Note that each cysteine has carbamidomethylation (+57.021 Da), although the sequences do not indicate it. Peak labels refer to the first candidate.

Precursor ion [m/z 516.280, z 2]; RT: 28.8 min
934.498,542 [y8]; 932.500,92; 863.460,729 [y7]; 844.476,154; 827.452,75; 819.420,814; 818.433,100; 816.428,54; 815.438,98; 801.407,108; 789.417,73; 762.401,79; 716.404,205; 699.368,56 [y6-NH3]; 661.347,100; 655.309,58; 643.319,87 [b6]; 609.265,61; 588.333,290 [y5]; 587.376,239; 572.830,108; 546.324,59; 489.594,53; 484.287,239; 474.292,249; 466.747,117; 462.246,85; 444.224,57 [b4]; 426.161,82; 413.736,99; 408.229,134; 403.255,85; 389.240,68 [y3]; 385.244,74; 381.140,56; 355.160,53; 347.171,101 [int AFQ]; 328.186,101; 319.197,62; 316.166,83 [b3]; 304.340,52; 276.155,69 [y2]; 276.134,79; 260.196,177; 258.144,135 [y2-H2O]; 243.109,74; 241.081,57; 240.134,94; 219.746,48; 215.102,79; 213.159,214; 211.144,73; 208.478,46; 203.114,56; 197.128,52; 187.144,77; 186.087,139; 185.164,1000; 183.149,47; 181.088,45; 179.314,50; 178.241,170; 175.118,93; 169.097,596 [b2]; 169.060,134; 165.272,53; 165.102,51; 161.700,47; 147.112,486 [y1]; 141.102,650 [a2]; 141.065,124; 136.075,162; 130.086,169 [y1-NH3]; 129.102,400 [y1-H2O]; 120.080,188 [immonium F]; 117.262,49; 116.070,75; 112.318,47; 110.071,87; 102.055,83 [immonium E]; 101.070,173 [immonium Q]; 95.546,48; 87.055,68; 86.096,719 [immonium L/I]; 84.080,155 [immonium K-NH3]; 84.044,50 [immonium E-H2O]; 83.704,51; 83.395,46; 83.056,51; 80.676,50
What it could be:
#1 PAFQAQLEK (prob. 99%)
Chemical formula: C47H74N12O14; Intensity explained: 43%; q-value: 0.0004; Residues whose order the peaks leave open: A5-Q6

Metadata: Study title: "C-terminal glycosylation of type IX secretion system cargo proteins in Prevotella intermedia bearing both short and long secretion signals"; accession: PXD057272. The biological source of the sample is Prevotella intermedia ATCC 25611 = DSM 20706. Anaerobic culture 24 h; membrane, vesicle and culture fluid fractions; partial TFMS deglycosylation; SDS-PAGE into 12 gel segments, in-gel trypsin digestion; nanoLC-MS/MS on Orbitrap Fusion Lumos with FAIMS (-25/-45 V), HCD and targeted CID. Conditions of this sample: strain: ATCC 25611; medium: brain-heart infusion and tryptic soy broth with hemin, vitamin K and cysteine; time: 24 h growth. Enzymatic digestion was performed using trypsin. Recorded with HCD fragmentation (instrument: Orbitrap Fusion Lumos).